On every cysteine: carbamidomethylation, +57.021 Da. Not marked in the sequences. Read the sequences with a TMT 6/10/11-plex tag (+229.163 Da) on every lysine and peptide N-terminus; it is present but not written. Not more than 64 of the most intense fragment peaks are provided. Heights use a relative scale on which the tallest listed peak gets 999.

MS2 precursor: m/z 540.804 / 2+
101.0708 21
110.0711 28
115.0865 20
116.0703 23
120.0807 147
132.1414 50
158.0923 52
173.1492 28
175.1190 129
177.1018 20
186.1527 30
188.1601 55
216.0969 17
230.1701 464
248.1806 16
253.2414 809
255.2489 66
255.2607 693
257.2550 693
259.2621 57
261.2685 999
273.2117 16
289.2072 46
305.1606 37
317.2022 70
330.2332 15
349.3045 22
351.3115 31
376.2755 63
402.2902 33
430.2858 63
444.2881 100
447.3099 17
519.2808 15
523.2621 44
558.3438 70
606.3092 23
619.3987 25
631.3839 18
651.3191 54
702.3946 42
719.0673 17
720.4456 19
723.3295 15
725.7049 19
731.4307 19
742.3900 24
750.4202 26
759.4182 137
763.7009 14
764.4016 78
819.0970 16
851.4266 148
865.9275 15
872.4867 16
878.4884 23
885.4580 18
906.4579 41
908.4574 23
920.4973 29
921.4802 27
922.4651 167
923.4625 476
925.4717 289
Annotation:
101.07,imm. Q
120.08,imm. F
158.09,y(1)-NH3
175.12,y(1)
230.17,whole tag
289.21,a(1)
305.16,y(2)-NH3
317.20,b(1)
402.29,a(2)
430.29,b(2)
523.26,y(5)
558.34,b(3)
651.32,y(6)
702.39,b(5)
742.39,b(6)-NH3
759.42,b(6)
764.40,y(7)
Ranked matches:
  SIQSGGFR, 90%
Modifications: only the fixed ones | Elemental formula: C44[13C]4H78N13[15N]O14 | Calculated monoisotopic mass: 1079.5926 Da | Matched intensity: 22% | Bond coverage: 6 of 7 | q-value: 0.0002 | Observed mass: 1079.593 Da

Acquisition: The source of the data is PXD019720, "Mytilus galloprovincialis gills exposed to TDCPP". The sample comes from Mytilus galloprovincialis. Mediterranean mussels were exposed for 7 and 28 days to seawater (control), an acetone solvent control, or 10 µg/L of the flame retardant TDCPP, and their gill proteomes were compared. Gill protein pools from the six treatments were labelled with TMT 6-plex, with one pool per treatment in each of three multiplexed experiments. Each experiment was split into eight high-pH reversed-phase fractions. Sample details: run type: fraction series; material: gills; mixed conditions: control, solvent control (acetone) and TDCPP 10 µg/L at 7 and 28 days; extract: high pH reversed-phase peptide fraction; fraction: fraction 6. The sample was digested using trypsin. Mass spectrometer used: LTQ Orbitrap Elite.